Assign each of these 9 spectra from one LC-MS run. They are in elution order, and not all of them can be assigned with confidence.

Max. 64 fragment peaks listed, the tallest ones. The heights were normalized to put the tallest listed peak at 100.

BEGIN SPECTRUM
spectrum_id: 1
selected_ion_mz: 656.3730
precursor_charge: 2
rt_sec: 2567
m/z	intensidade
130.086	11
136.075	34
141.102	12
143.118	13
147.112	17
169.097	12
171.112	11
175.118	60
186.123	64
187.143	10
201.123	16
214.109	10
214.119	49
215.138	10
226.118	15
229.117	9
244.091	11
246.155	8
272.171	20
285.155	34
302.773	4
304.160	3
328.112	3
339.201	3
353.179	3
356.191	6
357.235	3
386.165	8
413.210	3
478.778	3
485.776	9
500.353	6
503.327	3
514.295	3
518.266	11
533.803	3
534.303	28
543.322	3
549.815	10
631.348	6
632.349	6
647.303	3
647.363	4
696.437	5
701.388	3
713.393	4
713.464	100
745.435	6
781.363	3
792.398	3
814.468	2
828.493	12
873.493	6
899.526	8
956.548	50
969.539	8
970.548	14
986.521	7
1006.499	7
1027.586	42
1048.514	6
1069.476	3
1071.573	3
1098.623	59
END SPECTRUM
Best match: NVAAGSN[+0.9840]PIALKR
ID confidence: low
Next best: none close
Observed mass: 1310.731 Da
Fragment ions:
186.123: a2
175.118: y1
1098.623: y11
956.548: y9
214.119: b2
1027.586: y10
285.155: b3
143.118: VA-CO internal
171.112: VA internal
549.815: y11^2
899.526: y8
356.191: b4
647.363: prec-H2O^2
478.778: y9^2
413.210: b5
514.295: y10^2

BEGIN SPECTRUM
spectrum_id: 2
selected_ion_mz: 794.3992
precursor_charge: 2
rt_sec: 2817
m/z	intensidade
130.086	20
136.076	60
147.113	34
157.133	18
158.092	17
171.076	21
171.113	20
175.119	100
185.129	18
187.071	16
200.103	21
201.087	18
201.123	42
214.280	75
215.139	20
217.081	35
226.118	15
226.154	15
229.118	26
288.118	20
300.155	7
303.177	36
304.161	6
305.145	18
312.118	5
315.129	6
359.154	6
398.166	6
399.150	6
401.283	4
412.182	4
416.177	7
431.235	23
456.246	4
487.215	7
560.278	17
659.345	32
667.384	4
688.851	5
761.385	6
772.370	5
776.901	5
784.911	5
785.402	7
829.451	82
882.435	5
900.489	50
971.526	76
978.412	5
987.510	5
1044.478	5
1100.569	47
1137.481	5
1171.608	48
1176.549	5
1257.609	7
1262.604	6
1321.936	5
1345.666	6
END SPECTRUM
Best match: TDAQAEAAGVLEGAQR selected as M+1
ID confidence: high
Next best: none close
Intensity explained: 54%
Observed mass: 1586.784 Da (M+1 peak)
Order taken from the database: T1-D2, G9-L11, G13-A14
Fragment ions:
175.119: y1
829.451: y8
971.526: y10
900.489: y9
1171.608: y12
1100.569: y11
303.177: y2
217.081: b2
431.235: y4
200.103: AQ internal
288.118: b3
201.087: AE internal
560.278: y5
158.092: y1-NH3
187.071: DA internal
300.155: LEG internal
487.215: b5
416.177: b4
398.166: b4-H2O
315.129: DAQ internal
399.150: b4-NH3

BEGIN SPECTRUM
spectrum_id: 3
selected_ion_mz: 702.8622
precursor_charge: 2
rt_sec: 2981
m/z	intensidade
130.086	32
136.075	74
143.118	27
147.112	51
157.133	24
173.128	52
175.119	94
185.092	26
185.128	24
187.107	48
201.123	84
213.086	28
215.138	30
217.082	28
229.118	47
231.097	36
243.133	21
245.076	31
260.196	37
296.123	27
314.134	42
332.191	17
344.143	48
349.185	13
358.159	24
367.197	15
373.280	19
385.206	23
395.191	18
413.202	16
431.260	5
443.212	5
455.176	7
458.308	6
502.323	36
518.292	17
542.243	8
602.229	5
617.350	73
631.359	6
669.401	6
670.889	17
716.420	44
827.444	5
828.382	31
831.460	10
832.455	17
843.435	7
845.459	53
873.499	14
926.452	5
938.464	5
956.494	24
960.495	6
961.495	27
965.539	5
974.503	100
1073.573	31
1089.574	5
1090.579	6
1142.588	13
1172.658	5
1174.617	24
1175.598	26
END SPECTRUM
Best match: VEDVEDVVSVGQK selected as M+2
ID confidence: high
Next best: none close
Intensity explained: 23%
Observed mass: 1403.710 Da (M+2 peak)
Order taken from the database: V1-E2, G11-Q12
Fragment ions:
201.123: a2
147.112: y1
344.143: b3
229.118: b2
716.420: y7
130.086: y1-NH3
961.495: y9 iso1
518.292: y5
332.191: y3
831.460: y8
960.495: y9
431.260: y4
443.212: b4

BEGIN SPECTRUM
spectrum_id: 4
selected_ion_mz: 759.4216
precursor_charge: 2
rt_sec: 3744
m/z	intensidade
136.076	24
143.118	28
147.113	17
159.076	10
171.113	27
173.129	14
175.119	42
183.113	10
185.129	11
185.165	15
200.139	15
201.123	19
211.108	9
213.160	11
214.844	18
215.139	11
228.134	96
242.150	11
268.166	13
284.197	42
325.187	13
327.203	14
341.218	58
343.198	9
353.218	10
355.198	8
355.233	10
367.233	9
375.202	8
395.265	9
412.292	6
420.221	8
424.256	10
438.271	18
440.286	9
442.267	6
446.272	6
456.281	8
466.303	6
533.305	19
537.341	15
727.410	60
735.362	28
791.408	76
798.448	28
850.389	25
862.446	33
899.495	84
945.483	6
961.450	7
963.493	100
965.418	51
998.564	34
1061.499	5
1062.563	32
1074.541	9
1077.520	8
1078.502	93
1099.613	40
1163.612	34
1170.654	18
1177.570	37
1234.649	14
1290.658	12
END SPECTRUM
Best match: GILATVTAPM[+31.9898]TAALR
ID confidence: fairly high
Next best: none close
Intensity explained: 32%
Observed mass: 1516.829 Da
Order taken from the database: G1-I2, P9-L14
Fragment ions:
963.493: y9
791.408: y7
175.119: y1
284.197: b3
1163.612: y11
862.446: y8
1062.563: y10
143.118: a2
171.113: b2
438.271: b5-H2O
537.341: b6-H2O
1234.649: y12
355.233: b4
456.281: b5
945.483: y9-H2O

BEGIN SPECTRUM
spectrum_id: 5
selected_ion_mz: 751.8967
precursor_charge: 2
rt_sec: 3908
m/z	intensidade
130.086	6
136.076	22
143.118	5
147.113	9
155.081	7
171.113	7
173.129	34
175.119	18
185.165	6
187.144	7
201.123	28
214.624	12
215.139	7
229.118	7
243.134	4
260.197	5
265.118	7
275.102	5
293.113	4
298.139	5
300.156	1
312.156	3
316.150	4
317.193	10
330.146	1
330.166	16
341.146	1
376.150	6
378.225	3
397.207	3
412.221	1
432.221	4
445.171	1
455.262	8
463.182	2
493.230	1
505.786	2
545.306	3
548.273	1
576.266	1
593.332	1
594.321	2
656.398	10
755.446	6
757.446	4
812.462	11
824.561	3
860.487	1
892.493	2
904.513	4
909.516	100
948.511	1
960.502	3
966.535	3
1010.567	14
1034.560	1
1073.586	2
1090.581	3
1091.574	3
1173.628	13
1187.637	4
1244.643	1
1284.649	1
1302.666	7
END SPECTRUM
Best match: unidentified
Observed mass: 1501.779 Da

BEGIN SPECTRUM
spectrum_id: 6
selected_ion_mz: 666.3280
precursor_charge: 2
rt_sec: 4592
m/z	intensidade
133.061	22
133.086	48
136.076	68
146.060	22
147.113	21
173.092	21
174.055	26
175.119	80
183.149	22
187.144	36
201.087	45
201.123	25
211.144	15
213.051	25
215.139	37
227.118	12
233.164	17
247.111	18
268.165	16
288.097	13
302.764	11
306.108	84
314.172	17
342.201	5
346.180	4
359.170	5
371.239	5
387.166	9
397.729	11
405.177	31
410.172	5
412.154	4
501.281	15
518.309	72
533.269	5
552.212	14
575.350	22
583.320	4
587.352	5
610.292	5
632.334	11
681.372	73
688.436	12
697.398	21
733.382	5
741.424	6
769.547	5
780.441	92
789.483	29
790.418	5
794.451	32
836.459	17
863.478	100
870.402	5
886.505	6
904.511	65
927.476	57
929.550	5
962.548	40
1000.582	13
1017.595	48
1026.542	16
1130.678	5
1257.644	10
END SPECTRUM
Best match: DW[+3.9949]VM[+15.9949]VYPFVR
ID confidence: fairly high
Next best: none close
Intensity explained: 48%
Observed mass: 1330.641 Da
Order taken from the database: D1-W2, P7-V9
Fragment ions:
863.478: y7-CH4SO
780.441: y6
306.108: b2
175.119: y1
681.372: y5
518.309: y4
136.076: imm. Y
927.476: y7
962.548: y8-CH4SO
405.177: b3
1026.542: y8
501.281: y4-NH3
552.212: b4
288.097: b2-H2O
387.166: b3-H2O
410.172: M[+15.9949]VY internal
346.180: VM[+15.9949]V internal

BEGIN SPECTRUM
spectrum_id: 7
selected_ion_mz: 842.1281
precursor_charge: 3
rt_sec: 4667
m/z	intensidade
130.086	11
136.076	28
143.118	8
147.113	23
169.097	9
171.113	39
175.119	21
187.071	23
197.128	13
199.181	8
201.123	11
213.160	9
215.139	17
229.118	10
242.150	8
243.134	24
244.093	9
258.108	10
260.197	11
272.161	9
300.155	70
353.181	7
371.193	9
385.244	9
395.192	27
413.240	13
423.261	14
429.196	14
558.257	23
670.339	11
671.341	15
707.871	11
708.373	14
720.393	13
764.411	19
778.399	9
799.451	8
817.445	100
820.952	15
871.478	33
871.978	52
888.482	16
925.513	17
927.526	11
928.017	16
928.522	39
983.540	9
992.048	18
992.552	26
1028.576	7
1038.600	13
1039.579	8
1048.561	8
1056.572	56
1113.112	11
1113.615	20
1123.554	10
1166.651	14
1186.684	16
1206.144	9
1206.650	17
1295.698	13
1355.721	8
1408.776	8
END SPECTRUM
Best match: no reliable match
Observed mass: 2523.362 Da

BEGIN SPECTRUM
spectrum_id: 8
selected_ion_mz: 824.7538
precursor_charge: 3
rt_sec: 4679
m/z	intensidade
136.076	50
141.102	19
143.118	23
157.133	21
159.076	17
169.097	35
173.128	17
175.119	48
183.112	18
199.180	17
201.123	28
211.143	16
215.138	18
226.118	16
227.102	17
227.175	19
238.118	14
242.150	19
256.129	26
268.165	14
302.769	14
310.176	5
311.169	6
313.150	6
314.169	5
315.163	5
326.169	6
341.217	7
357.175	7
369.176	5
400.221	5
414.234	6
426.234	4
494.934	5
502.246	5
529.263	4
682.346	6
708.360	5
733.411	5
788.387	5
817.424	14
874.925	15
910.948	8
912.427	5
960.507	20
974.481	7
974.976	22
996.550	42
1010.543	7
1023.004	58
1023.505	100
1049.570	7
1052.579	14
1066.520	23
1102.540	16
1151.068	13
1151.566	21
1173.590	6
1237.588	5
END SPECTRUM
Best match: GLPASPGAAVGEVVFDADTAAERGGR selected as M+2
ID confidence: fairly high
Next best: none close
Intensity explained: 44%
Observed mass: 2471.240 Da (M+2 peak)
Order taken from the database: G1-P3, G7-A9, V10-D16, A17-D18, T19-G25
Fragment ions:
1023.505: y21^2 iso1
1023.004: y21^2
175.119: y1
256.129: PAS internal
143.118: a2
1066.520: y22^2
974.976: y20^2 iso1
242.150: AAV internal
226.118: PGA internal
874.925: y17^2
817.424: y8
238.118: PAS-H2O internal
268.165: b3
357.175: AVGE internal
974.481: y20^2
313.150: ASPG internal
314.169: y6-H2O^2
502.246: y10^2
426.234: b5

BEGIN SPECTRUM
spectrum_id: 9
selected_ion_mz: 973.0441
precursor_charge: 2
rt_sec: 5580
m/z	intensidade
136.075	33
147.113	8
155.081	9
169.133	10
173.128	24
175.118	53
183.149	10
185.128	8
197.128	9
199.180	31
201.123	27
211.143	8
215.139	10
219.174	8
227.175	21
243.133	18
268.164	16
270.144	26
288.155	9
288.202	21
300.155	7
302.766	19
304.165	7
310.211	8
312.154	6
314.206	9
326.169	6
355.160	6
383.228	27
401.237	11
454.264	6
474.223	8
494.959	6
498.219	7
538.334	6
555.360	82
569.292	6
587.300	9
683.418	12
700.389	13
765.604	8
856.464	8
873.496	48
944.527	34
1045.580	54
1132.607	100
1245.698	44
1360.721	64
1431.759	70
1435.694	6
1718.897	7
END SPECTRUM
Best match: LLSSLADLSTAW[+3.9949]QPAVLR
ID confidence: fairly high
Next best: none close
Intensity explained: 78%
Observed mass: 1944.074 Da
Order taken from the database: P14-V16
Fragment ions:
1132.607: y10
555.360: y5
1431.759: y13
1360.721: y12
1045.580: y9
175.118: y1
873.496: y7
1245.698: y11
944.527: y8
199.180: a2
383.228: b4-H2O
201.123: LS internal
270.144: LSS-H2O internal
173.128: LS-CO internal
288.202: y2
227.175: b2
268.164: PAV internal
700.389: b7
683.418: y6
401.237: b4
314.206: b3
288.155: LSS internal
185.128: LA internal
856.464: y7-NH3
1718.897: y16
300.155: LAD internal
538.334: y5-NH3

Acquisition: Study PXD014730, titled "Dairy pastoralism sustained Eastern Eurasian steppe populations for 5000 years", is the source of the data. Conditions of this sample: organism: Homo sapiens (ancient); material: dental calculus; extract: demineralized, SP3 protein extraction. The protease used was trypsin. Acquired on Q Exactive.